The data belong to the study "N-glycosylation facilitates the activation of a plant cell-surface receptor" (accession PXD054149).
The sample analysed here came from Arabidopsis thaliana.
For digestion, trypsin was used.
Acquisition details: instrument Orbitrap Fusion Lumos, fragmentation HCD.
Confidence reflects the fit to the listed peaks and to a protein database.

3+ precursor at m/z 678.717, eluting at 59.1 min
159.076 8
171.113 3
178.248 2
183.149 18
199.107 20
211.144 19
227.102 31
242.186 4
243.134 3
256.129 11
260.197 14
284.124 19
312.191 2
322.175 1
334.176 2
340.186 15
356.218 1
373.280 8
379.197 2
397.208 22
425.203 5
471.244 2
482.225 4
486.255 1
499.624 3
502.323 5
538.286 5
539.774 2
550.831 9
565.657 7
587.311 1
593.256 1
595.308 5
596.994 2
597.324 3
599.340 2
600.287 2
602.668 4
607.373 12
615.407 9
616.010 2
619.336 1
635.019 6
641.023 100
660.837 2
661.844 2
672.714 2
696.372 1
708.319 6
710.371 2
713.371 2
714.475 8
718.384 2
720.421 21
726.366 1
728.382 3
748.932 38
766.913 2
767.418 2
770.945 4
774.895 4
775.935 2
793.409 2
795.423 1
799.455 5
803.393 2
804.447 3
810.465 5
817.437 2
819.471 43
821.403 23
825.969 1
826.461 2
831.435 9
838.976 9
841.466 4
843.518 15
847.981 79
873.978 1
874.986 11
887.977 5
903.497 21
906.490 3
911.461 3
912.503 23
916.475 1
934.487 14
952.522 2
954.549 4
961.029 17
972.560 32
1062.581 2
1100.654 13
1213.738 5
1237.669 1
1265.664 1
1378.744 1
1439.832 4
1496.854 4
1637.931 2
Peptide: LPEPTPE(cam)IKEEVLEILK, 0.50 / LPE(cam)PTPEIKEEVLEILK, 0.35
The peaks do not settle the modification site.
Peak assignments under the best match: 171.113 = internal PT-CO, 183.149 = a2, 199.107 = internal PT, 211.144 = b2, 227.102 = internal PE, 242.186 = y2-H2O, 243.134 = internal LE, 256.129 = internal PE(cam)-CO, 260.197 = y2, 284.124 = internal PE(cam), 312.191 = a3, 322.175 = b3-H2O, 340.186 = b3, 356.218 = internal LEI, 373.280 = y3, 379.197 = internal PE(cam)I-H2O, 397.208 = internal PE(cam)I, 425.203 = internal PEPT, 471.244 = internal EEVL, 482.225 = internal PTPE(cam), 486.255 = internal KEEV, 502.323 = y4, 538.286 = b5, 550.831 = y9^2, 565.657 = y14^3, 587.311 = b10-H2O^2, 595.308 = internal PTPE(cam)I, 607.373 = y10^2, 615.407 = y5, 641.023 = y16^3, 660.837 = b11^2, 672.714 = parent-H2O^3, 708.319 = internal PEPTPE(cam), 710.371 = b12^2, 714.475 = y6, 748.932 = y12^2, 766.913 = b13^2, 767.418 = b13^2 iso1, 793.409 = a7, 799.455 = y13^2, 803.393 = b7-H2O, 821.403 = b7, 831.435 = b14^2, 838.976 = y14-H2O^2, 843.518 = y7, 847.981 = y14^2, 887.977 = b15^2, 903.497 = y15-H2O^2, 906.490 = a8, 912.503 = y15^2, 916.475 = b8-H2O, 934.487 = b8, 952.522 = y16-NH3^2, 954.549 = y8-H2O, 961.029 = y16^2, 972.560 = y8, 1062.581 = b9, 1100.654 = y9, 1213.738 = y10, 1496.854 = y12